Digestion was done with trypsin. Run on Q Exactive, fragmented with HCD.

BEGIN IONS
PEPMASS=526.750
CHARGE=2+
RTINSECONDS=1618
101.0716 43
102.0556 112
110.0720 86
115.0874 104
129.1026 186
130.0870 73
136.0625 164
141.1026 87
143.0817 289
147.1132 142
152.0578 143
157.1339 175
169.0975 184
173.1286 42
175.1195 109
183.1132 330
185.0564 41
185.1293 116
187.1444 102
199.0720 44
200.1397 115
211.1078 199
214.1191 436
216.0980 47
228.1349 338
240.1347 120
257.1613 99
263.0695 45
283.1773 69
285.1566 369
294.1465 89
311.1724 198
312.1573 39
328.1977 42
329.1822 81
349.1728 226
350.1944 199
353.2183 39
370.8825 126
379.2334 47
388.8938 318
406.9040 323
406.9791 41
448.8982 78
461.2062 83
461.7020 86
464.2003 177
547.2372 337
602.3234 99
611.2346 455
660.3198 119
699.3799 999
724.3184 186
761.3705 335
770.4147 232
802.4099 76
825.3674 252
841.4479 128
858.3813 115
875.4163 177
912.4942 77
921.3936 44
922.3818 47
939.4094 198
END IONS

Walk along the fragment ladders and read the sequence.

The precursor sits at m/z 526.750 with charge 2+, so the neutral mass is 1051.485 Da.

Beginning at water plus a proton (19.018), read the y ions from the C-terminus:
y1 147.1132: +128.0954 = K
y3 349.1728: +202.0596 = perhaps A + M, or C + V, or D + S (order unknown)
y4 464.2003: +115.0275 = D
y5 611.2346: +147.0343 = M(+15.99)
y6 724.3184: +113.0838 = L/I
y7 825.3674: +101.0490 = T
y8 939.4094: +114.0420 = N
From the end of the y ladder to the whole peptide (MH+): 113.08 = L/I

b-ion series, N-terminus onward, starting at 1.007 (a proton):
b2 228.1349: +227.1276 = perhaps A + R, or L/I + N, or Q + V (order unknown)
b3 329.1822: +101.0473 = T

Combined: LNTLM(+15.99)D<gap 202.0596>K. These steps give only the mass of each gap. L = Leu or Ile.

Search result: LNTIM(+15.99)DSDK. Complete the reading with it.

202.0596 Da is SD, whose residues add up to 202.059.
Total: 1051.486 Da calculated, 1051.485 Da from the precursor.

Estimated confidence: firm
Peak assignments: 129.1026 is y1-H2O | 130.0870 is y1-NH3 | 147.1132 is y1 | 200.1397 is a2 | 211.1078 is b2-NH3 | 228.1349 is b2 | 311.1724 is b3-H2O | 312.1573 is b3-NH3 | 329.1822 is b3 | 349.1728 is y3 | 461.2062 is y8-H2O^2+ | 464.2003 is y4 | 547.2372 is y5-CH4SO | 611.2346 is y5 | 660.3198 is y6-CH4SO | 724.3184 is y6 | 761.3705 is y7-CH4SO | 825.3674 is y7 | 875.4163 is y8-CH4SO | 921.3936 is y8-H2O | 922.3818 is y8-NH3 | 939.4094 is y8